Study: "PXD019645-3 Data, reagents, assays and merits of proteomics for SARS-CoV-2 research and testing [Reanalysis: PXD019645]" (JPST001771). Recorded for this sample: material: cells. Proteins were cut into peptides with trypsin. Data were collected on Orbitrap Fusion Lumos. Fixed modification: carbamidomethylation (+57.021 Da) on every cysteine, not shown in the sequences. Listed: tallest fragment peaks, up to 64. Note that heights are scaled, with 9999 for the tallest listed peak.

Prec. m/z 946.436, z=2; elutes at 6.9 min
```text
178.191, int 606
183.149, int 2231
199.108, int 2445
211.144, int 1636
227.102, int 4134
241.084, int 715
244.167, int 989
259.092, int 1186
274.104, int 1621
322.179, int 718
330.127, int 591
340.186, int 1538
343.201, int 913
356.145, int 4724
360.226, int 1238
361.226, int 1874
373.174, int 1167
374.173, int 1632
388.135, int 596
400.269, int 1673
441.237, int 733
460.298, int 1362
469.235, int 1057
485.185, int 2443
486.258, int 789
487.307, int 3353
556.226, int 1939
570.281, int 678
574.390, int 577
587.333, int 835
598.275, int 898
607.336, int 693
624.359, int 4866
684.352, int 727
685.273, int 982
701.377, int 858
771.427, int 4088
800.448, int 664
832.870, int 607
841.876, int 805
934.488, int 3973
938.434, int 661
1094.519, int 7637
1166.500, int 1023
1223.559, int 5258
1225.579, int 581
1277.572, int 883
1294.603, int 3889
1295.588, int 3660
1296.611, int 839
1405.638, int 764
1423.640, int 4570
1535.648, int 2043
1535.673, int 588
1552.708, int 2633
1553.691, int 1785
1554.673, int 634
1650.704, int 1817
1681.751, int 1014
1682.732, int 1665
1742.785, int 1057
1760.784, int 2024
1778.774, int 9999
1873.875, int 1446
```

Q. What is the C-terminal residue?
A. Lysine (K)

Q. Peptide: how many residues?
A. 15 residues in total.

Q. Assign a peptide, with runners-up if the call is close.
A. LPEEEAECYFHSRPK, 0.99

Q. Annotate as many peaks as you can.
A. 183.149 [a2]; 199.108 [internal-PE-28]; 211.144 [b2]; 227.102 [internal-PE]; 241.084 [internal-EE-18]; 244.167 [y2]; 259.092 [internal-EE]; 322.179 [b3-18]; 330.127 [internal-EEA]; 340.186 [b3]; 356.145 [internal-PEE]; 388.135 [internal-EEE]; 400.269 [y3]; 441.237 [a4]; 469.235 [b4]; 487.307 [y4]; 556.226 [internal-PEEEA]; 570.281 [a5]; 598.275 [b5]; 607.336 [y5-17]; 624.359 [y5]; 685.273 [internal-PEEEAE]; 771.427 [y6]; 832.870 [y13-17^2]; 934.488 [y7]; 1094.519 [y8]; 1223.559 [y9]; 1277.572 [y10-17]; 1294.603 [y10]; 1405.638 [y11-18]; 1423.640 [y11]; 1535.648 [y12-17]; 1552.708 [y12]; 1681.751 [y13]; 1760.784 [y14-18]; 1778.774 [y14]

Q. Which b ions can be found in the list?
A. b2, b3, b4 and b5.

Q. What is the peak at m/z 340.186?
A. You are looking at b3 at m/z 340.186, which corresponds to the first 3 residues (LPE), charge 1+.